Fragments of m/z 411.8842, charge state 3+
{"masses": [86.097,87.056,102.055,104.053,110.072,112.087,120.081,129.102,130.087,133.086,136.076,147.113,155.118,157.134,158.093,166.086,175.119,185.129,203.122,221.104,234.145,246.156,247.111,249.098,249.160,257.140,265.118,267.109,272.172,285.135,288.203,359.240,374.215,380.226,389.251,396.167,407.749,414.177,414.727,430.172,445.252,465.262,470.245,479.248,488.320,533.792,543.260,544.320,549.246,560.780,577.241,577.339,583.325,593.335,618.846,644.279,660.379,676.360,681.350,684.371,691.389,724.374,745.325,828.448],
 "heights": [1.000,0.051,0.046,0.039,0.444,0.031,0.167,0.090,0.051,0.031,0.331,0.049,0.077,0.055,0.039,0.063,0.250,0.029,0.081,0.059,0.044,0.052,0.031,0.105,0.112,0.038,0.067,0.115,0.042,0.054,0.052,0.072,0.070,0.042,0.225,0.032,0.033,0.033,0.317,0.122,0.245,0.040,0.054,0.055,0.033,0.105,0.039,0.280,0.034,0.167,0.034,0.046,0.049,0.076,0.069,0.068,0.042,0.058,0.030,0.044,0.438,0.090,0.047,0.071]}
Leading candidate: LYEHFVAQAR - very high, 99%
PTMs: none
Elemental formula: C57H84N16O15
Mass error: +0.5 ppm
Backbone bonds with an ion: 9 of 9
Species: Cupriavidus necator
Fragment ions:
175.119  y1
246.156  y2
374.215  y3
445.252  y4
544.320  y5
691.389  y6
828.448  y7
414.727  y7++
479.248  y8++
560.780  y9++
543.260  b4
158.093  y1-NH3
470.245  y8-H2O++
249.160  a2
249.098  internal-EH-H2O
257.140  internal-HF-CO
267.109  internal-EH
285.135  internal-HF
396.167  internal-EHF-H2O
414.177  internal-EHF
430.172  internal-YEH
577.241  internal-YEHF
86.097  immonium L/I
102.055  immonium E
110.072  immonium H
112.087  immonium R-NH3
120.081  immonium F
136.076  immonium Y
Probably co-isolated: WREGDTVTIR [z=3] - y2 288.203, y3 389.251, y4 488.320, b5 644.279, b6 745.325

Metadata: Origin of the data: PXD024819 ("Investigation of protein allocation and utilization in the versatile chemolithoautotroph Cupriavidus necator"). Taxonomy: Cupriavidus necator H16. Recorded for this sample: strain: H16 (DSM 428); genome: GCA_000009285.2; material: whole cells; setting: chemostat steady state; medium: minimal medium, ammonium limitation (fructose carbon source); dilution rate: 0.25 per hour. Digested with trypsin. How were the spectra acquired? On Q Exactive HF, using HCD.